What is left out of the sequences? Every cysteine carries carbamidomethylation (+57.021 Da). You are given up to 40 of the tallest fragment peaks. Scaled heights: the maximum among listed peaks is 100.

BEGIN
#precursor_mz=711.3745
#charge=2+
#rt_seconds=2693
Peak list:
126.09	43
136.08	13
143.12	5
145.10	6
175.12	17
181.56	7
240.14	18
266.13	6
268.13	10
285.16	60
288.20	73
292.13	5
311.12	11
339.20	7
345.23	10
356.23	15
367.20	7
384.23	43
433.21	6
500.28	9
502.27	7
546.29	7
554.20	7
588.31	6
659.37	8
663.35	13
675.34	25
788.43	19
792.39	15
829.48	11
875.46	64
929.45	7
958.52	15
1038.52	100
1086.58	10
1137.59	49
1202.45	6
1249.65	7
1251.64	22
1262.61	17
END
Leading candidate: K(ac)NVYSLSNEGLR
Probability correct: 98%
Elemental formula: C61H100N18O21
Intensity explained: 74%
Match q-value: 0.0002
Residues the ladder does not order: N8-E9
Fragment annotation:
| m/z | ion |
|---|---|
| 126.09 | Imm-K(ac)-NH3 |
| 136.08 | Imm-Y |
| 143.12 | a1 |
| 175.12 | y1 |
| 268.13 | b2-NH3 |
| 285.16 | b2 |
| 288.20 | y2 |
| 345.23 | y3 |
| 356.23 | a3 |
| 367.20 | b3-NH3 |
| 384.23 | b3 |
| 588.31 | y5 |
| 675.34 | y6 |
| 788.43 | y7 |
| 875.46 | y8 |
| 1038.52 | y9 |
| 1137.59 | y10 |
| 1251.64 | y11 |

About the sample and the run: This sample is of Saccharomyces cerevisiae origin. Digestion was done with trypsin. The mass spectrometer used was Orbitrap Eclipse, with HCD as the fragmentation method.